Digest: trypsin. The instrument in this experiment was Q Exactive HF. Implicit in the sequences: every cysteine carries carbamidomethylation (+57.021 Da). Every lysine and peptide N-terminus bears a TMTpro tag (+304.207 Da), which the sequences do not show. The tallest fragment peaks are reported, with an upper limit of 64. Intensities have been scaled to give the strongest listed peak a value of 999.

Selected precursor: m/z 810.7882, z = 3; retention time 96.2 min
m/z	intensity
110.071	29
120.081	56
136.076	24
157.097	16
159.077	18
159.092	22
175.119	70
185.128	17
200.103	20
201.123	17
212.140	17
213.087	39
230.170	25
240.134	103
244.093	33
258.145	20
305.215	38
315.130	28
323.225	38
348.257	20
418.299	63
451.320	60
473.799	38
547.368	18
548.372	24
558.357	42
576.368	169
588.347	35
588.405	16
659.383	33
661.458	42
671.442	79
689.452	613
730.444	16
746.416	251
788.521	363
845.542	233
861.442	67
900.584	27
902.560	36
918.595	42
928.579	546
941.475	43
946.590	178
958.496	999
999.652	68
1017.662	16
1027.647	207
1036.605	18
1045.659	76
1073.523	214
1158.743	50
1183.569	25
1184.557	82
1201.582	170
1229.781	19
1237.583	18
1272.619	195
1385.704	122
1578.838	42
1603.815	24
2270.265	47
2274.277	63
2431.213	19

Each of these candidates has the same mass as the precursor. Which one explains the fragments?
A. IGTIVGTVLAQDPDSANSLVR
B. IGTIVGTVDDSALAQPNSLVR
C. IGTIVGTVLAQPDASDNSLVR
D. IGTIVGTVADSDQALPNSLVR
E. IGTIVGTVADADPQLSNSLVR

Result: A, IGTIVGTVLAQDPDSANSLVR. Matched b and y fragment ions: 19 for A, 10 for B, 16 for C, 10 for D and 10 for E.

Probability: 99%
Peak annotations:
157.097  internal VG
159.077  internal GT
175.119  y1
185.128  internal LA
200.103  internal AQ
201.123  internal TV
213.087  internal DP
240.134  internal VGT-H2O
244.093  internal QD
258.145  internal VGT
305.215  whole tag
315.130  internal AQD
418.299  b1
548.372  a3
558.357  b3-H2O
576.368  b3
588.347  y5
659.383  y6
661.458  a4
671.442  b4-H2O
689.452  b4
746.416  y7
788.521  b5
845.542  b6
861.442  y8
918.595  a7
928.579  b7-H2O
941.475  y9-NH3
946.590  b7
958.496  y9
1017.662  a8
1027.647  b8-H2O
1045.659  b8
1073.523  y10
1158.743  b9
1183.569  y11-H2O
1184.557  y11-NH3
1201.582  y11
1229.781  b10
1272.619  y12
1385.704  y13